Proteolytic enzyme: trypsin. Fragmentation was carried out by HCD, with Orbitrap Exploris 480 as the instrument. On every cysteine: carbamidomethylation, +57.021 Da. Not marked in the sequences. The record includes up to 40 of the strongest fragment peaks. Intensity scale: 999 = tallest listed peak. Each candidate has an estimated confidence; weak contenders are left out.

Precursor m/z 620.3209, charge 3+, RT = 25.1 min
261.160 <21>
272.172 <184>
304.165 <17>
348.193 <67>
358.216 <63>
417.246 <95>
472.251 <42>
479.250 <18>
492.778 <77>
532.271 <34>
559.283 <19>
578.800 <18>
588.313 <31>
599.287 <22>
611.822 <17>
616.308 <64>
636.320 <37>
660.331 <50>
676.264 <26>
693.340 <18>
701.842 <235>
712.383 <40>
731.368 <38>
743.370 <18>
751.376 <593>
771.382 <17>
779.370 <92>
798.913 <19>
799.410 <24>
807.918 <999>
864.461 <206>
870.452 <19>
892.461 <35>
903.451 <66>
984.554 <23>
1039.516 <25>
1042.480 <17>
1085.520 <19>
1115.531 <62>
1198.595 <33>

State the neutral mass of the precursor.
1857.941 Da [(m/z − 1.00728) × 3].

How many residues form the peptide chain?
Peptide length = 16 residues.

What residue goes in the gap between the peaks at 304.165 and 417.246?
The gap amounts to 113.081; the matching residue is leucine or isoleucine (L/I) at residue mass 113.084.

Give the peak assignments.
y2 = 304.17, y3 = 417.25, y4 = 532.27, y5 = 660.33, y6 = 731.37, y8 = 903.45, y10 = 1115.53, y11^2 = 636.32, y12^2 = 701.84, y13^2 = 751.38, y14^2 = 807.92, y15^2 = 864.46, b3 = 358.22, y14-H2O^2 = 798.91, y14-NH3^2 = 799.41

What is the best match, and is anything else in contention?
MLIVMRPDATAQDIER
Confidence: firm, 99%

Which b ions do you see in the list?
b3.

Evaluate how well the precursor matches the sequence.
From the calculated m/z, 620.3220, an error of -1.7 ppm follows.

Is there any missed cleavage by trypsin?
No, none.